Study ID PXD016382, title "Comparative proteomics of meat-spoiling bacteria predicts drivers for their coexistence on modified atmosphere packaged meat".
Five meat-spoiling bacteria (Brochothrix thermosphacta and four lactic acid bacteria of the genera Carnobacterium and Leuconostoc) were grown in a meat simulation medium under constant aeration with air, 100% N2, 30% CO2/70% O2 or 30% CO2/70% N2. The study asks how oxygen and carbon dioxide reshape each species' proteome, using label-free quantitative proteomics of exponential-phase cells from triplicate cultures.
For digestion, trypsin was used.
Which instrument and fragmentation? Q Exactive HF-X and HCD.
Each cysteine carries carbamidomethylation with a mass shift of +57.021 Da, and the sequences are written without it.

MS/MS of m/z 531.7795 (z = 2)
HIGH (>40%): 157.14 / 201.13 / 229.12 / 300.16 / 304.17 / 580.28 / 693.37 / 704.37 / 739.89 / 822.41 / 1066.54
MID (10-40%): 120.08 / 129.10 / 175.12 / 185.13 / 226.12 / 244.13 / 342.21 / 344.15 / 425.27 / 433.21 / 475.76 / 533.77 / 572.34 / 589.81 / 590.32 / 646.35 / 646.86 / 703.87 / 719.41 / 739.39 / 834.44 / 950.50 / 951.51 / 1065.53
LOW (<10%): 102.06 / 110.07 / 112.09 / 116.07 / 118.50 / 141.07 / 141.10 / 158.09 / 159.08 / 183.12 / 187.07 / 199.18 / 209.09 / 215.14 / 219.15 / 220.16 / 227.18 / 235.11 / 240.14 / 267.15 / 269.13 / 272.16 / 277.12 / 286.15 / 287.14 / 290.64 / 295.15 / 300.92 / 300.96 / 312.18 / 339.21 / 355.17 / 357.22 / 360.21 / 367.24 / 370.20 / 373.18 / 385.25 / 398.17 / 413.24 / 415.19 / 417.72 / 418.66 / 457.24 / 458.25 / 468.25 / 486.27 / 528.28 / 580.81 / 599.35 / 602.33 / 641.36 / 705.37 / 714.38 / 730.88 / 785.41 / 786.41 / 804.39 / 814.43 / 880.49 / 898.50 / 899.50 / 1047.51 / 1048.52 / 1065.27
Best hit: DLDFFIHR, probability 99%
PTMs: none
Mass error: +14.1 ppm
Explained intensity: 23%
Bonds covered: 6 of 7
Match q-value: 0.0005
Measured neutral mass: 1061.544 Da
Annotated peaks: 201.13 -> a(2), 229.12 -> b(2), 175.12 -> y(1), 834.44 -> y(6), 120.08 -> immonium F, 572.34 -> y(4), 719.41 -> y(5), 344.15 -> b(3), 425.27 -> y(3), 312.18 -> y(2), 360.21 -> y(5)++, 295.15 -> y(2)-NH3, 158.09 -> y(1)-NH3, 417.72 -> y(6)++, 110.07 -> immonium H, 112.09 -> immonium R-NH3
Probably mixed in: IADLLDKEIFEER [z=3] - 185.13 -> b(2), 300.16 -> b(3), 304.17 -> y(2), 413.24 -> b(4), 433.21 -> y(3), 580.28 -> y(4), 641.36 -> b(6), 693.37 -> y(5), 822.41 -> y(6), 898.50 -> b(8), 950.50 -> y(7), 1065.53 -> y(8)